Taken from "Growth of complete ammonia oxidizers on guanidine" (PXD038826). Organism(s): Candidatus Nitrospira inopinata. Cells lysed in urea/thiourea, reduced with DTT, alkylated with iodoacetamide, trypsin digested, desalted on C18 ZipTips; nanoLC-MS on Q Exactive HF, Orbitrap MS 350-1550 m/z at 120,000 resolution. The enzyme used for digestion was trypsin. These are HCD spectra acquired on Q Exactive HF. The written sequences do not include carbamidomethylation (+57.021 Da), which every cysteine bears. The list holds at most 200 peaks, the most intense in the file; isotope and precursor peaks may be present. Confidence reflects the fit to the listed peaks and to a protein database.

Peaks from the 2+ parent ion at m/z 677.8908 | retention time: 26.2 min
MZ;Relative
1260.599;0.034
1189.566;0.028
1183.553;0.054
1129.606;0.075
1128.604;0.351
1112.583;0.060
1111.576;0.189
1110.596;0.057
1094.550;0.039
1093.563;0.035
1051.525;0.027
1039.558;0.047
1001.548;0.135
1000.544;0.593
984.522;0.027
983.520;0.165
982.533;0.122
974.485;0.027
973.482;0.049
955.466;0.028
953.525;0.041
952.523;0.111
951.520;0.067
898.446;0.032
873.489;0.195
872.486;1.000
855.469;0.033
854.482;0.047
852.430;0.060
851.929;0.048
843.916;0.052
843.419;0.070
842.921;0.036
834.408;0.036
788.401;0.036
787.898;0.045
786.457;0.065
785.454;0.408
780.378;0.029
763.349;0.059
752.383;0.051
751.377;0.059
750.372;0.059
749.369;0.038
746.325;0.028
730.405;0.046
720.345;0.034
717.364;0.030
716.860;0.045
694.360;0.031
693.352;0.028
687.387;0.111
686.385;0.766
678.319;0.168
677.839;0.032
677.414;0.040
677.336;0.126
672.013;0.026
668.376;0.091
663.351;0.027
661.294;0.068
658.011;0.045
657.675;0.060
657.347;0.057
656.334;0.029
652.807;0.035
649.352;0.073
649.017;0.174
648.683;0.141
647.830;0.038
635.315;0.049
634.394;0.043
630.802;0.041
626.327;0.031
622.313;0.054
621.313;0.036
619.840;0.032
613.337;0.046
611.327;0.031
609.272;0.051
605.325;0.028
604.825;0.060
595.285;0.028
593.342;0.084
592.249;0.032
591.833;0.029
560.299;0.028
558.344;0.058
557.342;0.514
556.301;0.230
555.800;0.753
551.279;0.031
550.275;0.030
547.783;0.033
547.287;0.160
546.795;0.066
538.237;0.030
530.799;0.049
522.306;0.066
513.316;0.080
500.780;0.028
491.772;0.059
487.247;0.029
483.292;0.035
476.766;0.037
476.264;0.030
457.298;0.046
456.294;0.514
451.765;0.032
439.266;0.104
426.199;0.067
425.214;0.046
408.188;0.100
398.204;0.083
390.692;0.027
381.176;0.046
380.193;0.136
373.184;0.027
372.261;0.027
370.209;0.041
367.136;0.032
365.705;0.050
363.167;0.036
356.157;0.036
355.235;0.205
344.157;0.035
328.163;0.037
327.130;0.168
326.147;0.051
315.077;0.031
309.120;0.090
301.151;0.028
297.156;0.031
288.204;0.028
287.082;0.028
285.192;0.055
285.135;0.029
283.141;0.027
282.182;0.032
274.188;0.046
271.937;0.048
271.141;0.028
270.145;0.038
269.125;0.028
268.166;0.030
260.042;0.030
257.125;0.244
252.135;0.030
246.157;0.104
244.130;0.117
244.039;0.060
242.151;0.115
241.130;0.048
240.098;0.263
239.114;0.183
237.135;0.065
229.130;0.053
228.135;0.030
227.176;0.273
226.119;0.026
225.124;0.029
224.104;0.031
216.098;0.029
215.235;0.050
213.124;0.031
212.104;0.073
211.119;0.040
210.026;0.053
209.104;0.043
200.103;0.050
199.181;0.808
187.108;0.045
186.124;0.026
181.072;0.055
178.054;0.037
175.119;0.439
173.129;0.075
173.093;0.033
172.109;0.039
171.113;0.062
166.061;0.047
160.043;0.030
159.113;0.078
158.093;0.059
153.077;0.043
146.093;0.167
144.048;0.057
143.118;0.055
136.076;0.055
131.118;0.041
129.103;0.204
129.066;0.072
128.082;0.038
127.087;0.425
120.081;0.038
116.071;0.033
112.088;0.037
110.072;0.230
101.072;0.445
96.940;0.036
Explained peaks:
- 175.12: y1
- 246.16: y2
- 456.29: y4
- 557.34: y5
- 686.39: y6
- 785.45: y7
- 872.49: y8
- 1000.54: y9
- 500.78: y9^2
- 1128.60: y10
- 227.18: b2
- 355.24: b3
- 483.29: b4
- 158.09: y1-NH3
- 229.13: y2-NH3
- 439.27: y4-NH3
- 668.38: y6-H2O
- 854.48: y8-H2O
- 982.53: y9-H2O
- 983.52: y9-NH3
- 491.77: y9-H2O^2
- 1110.60: y10-H2O
- 1111.58: y10-NH3
- 555.80: y10-H2O^2
- 199.18: a2
- 159.11: int. SV-CO
- 187.11: int. SV
- 216.10: int. QS
- 242.15: int. IQ
- 257.13: int. QQ
- 282.18: int. PIA
- 326.15: int. QQS-H2O
- 344.16: int. QQS
- 370.21: int. IQQ
- 101.07: imm Q
- 112.09: imm R-NH3
- 457.30: y4 13C
- 556.30: y10-H2O^2 13C
- 558.34: y5 13C
- 687.39: y6 13C
- 786.46: y7 13C
- 873.49: y8 13C
- 984.52: y9-NH3 13C
- 1001.55: y9 13C
- 1112.58: y10-NH3 13C
- 1129.61: y10 13C
Top hit: LIQQSVETPIAR (high)
Modifications: none
Molecular formula: C59H103N17O19
Monoisotopic mass: 1353.7616 Da
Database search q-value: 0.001
From protein: Chaperone protein ClpB (clpB, A0A0S4KRL9)
Protein positions: 823-834
Protein's organism: Candidatus Nitrospira
Precursor neutral mass: 1353.767 Da